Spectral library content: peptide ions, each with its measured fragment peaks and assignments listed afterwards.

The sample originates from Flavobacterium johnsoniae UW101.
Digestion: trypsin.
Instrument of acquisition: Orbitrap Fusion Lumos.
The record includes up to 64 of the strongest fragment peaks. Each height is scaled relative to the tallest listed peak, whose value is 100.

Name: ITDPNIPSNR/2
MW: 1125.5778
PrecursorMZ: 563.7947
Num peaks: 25
111.479 6
129.102 26
136.075 12
142.122 12
143.117 9
143.366 6
147.112 12
173.128 10
186.277 8
187.144 27 a_2
197.128 9 b_2-H2O
212.102 23 internal-PN
215.139 10 b_2
286.348 9
325.186 14 internal-PNI
333.601 9
391.205 10
399.215 27 y_7(2+)
473.246 98 y_4
573.309 13
622.339 9
700.370 10 y_6
797.424 100 y_7
912.455 30 y_8
1013.497 18 y_9
Conf.: 0.99

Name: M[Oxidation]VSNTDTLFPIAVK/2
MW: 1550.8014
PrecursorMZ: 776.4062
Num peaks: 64
130.032 3
130.086 3 y_1-NH3
147.112 11 y_1
148.042 3
155.117 27
178.219 3
183.113 8 b_2-CH4SO
183.149 5 internal-PI-CO
197.092 2
199.071 2
202.082 3 internal-SN
211.143 5 internal-PI
216.098 2 internal-NT
219.116 100 a_2
246.181 8 y_2
247.111 32 b_2
270.145 7 b_3-CH4SO
282.181 17 internal-PIA
285.118 3 internal-SNT-H2O
303.130 3 internal-SNT
312.155 3
316.131 3 b_3-H2O
317.218 17 y_3
318.128 2 internal-TDT
328.957 2
334.142 13 b_3
353.254 6
358.211 3 internal-LFP
381.249 13 internal-PIAV
429.248 4 internal-FPIA
430.302 2 y_4
477.233 2 internal-DTLF
509.344 2
527.248 3
527.354 73 y_5
528.318 3
549.229 3 b_5
596.266 3
614.273 3
632.285 2
644.342 2 y_12-H2O(2+)
674.309 2
674.421 23 y_6
707.880 4
744.315 2
747.295 2 b_7-H2O
761.342 4
762.334 4
779.352 4
787.503 9 y_7
843.358 3
888.550 15 y_8
1003.578 14 y_9
1104.622 11 y_10
1201.642 4 y_11-NH3
1218.666 10 y_11
1239.560 2
1240.550 3
1287.682 5 y_12-H2O
1288.676 5 y_12-NH3
1305.695 27 y_12
1339.625 2
1414.752 2
1415.721 2
Conf.: 0.99

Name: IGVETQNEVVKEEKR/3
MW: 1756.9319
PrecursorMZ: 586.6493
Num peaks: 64
143.117 5 a_2
157.096 9 internal-GV
171.112 24 b_2
175.118 19 y_1
195.075 3
201.122 8 internal-VE-CO
213.086 4
225.159 5
229.117 8 internal-VE
230.113 8 internal-TQ
244.092 4 internal-NE
270.180 7 b_3
286.138 5 internal-GVE
303.213 29 y_2
323.134 3
341.144 3
343.160 3 internal-NEV
344.155 3 internal-TQN
432.255 11 y_3
444.267 3 y_7(2+)
473.197 4 internal-ETQN
553.355 6
561.297 17 y_4
565.809 10 y_9(2+)
576.809 6
577.305 8
577.814 7
582.249 3
584.229 6
602.240 3
620.833 5 y_10-H2O(2+)
621.329 12 y_10-NH3(2+)
629.840 13 y_10(2+)
663.348 3
671.356 4 y_11-H2O(2+)
671.855 6 y_11-NH3(2+)
680.363 60 y_11(2+)
683.297 3
689.391 28 y_5
726.875 5
727.371 9
735.879 30 y_12-H2O(2+)
744.884 64 y_12(2+)
785.413 3 y_13-H2O(2+)
785.909 3 y_13-NH3(2+)
788.459 35 y_6
794.419 20 y_13(2+)
794.919 22 y_13(2+) M+1
805.416 3
805.910 4
813.923 16 y_14-H2O(2+)
814.420 22 y_14-NH3(2+)
822.928 100 y_14(2+)
887.528 25 y_7
1016.568 16 y_8
1057.511 5
1113.587 6 y_9-NH3
1130.611 35 y_9
1186.561 3
1241.645 5 y_10-NH3
1258.667 9 y_10
1342.656 5
1359.716 7 y_11
1471.732 3 y_12-NH3
Conf.: 0.99

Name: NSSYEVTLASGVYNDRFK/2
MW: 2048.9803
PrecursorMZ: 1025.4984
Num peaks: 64
174.087 4 a_2
202.082 24 b_2
223.107 5 internal-SY-CO
251.102 6 internal-SY
253.093 7
254.077 5
271.103 22 b_3-H2O
289.114 8 b_3
293.113 12 internal-YE
312.155 3
320.124 3
380.145 10 internal-SYE
392.181 4 internal-YEV
434.167 14 b_4-H2O
449.167 4
450.282 27 y_3
452.178 4 b_4
467.177 5 internal-SSYE
479.213 3 internal-SYEV
548.235 3
553.225 3 a_5
563.211 7 b_5-H2O
564.195 7 b_5-NH3
565.308 4 y_4
581.221 17 b_5
662.279 4 b_6-H2O
663.264 4 b_6-NH3
679.352 6 y_5
680.288 6 b_6
746.302 5
763.325 7 b_7-H2O
764.316 4 b_7-NH3
777.341 3
781.335 6 b_7
825.392 3 y_6-NH3
842.415 21 y_6
876.408 3 b_8-H2O
941.484 6 y_7
957.442 7
998.505 36 y_8
1016.988 3 precursor-NH3(2+)
1028.480 8
1067.528 4 y_9-H2O
1068.514 7 y_9-NH3
1085.538 81 y_9
1138.565 7 y_10-H2O
1139.552 9 y_10-NH3
1141.562 6
1156.575 90 y_10
1242.609 8
1251.647 3 y_11-H2O
1252.634 6 y_11-NH3
1269.659 55 y_11
1326.687 3
1341.678 3
1352.696 8 y_12-H2O
1353.687 12 y_12-NH3
1370.706 100 y_12
1452.756 5 y_13-NH3
1469.775 42 y_13
1580.805 5 y_14-H2O
1581.803 5 y_14-NH3
1598.816 22 y_14
1761.877 7 y_15
Conf.: 0.99